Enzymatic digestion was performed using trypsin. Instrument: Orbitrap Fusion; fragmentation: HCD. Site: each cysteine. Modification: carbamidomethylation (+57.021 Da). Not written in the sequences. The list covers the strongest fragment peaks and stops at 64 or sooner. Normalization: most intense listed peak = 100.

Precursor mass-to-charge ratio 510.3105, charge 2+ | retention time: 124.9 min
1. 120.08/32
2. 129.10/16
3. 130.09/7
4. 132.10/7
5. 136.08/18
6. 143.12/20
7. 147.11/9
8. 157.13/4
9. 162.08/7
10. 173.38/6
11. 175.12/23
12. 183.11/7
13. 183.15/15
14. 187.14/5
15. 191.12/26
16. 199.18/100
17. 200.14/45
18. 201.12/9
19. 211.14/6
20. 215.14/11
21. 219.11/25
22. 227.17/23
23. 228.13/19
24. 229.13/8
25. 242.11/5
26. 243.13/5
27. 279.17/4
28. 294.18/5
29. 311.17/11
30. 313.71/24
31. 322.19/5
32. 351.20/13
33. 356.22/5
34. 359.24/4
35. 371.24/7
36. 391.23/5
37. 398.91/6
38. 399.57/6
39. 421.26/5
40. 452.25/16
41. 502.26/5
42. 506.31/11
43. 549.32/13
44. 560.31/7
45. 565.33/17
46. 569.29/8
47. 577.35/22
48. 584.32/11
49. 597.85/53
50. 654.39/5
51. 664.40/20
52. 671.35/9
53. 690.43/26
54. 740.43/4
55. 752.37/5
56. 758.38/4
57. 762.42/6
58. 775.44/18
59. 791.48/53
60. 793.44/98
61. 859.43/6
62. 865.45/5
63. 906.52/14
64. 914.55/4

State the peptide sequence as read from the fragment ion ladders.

Neutral mass 1018.606 Da (precursor m/z 510.3105, 2+).

For the y series, read from the C-terminus and start from water plus a proton (19.018):
y1 147.11: +128.09 = K
y2 294.18: +147.07 = F
y3 351.20: +57.02 = G
y4 452.25: +101.05 = T
y5 565.33: +113.08 = L/I
y6 664.40: +99.07 = V
y7 793.44: +129.04 = E
y8 906.52: +113.08 = L/I
Subtract the last y ion from the whole peptide (MH+): 113.09 = L/I

b ions read from the N-terminal end; the starting point is a proton (1.007):
b2 227.17: +226.16 = tentatively L/I + L/I
b3 356.22: +129.05 = E

Peptide match LIEVLTGFK; calc. mass 1018.606 Da. The steps do not tell L from I, so the letters chosen there are not shown by the ladders.

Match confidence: 0.99
Fragment assignments:
ion	m/z
immonium F	120.08
y1-18	129.10
y1-17	130.09
y1	147.11
a2	199.18
b2	227.17
y2	294.18
y3	351.20
b3	356.22
y4	452.25
y5	565.33
y6	664.40
y7-18	775.44
y7	793.44
y8	906.52